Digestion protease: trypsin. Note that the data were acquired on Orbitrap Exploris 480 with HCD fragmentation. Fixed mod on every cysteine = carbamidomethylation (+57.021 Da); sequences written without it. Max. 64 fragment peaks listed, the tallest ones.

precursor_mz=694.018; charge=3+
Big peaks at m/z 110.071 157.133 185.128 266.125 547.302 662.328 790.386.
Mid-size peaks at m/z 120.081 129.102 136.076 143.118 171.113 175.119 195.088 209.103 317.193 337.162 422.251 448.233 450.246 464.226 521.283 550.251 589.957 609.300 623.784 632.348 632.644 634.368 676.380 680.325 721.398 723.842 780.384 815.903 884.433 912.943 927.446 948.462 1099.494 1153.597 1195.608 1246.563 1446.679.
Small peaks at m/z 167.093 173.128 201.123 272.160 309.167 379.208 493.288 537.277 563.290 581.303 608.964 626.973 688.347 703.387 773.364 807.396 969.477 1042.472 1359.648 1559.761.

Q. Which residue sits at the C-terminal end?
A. That is arginine (R).

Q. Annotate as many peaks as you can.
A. y1 (175.119), y3 (317.193), y4 (448.233), y5 (547.302), y6 (662.328), y7 (790.386), y8 (927.446), y8++ (464.226), y9 (1042.472), y10 (1099.494), y10++ (550.251), y11 (1246.563), y11++ (623.784), y12 (1359.648), y12++ (680.325), y13 (1446.679), y13++ (723.842), y14 (1559.761), y14++ (780.384), y15++ (815.903), y16++ (884.433), y17++ (912.943), y17+++ (608.964), y18++ (948.462), y18+++ (632.644), b2 (185.128), b5 (450.246), b6 (521.283), b7 (634.368), b8 (721.398), b12 (1153.597), y7-NH3 (773.364), y15-NH3++ (807.396), b8-H2O (703.387), a2 (157.133), a5 (422.251), a6 (493.288), parent-NH3+++ (688.347), internal-GH-CO (167.093), internal-LS-CO (173.128), internal-GH (195.088), internal-LS (201.123), internal-HA (209.103), internal-HQ (266.125), internal-ALS (272.160), internal-AGHA (337.162), internal-IAGH (379.208), Imm-H (110.071), Imm-F (120.081), y17+++ isotope (609.300)

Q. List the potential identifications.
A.
1. AIAGHALSIFGDHQDVMAAR, probability 99%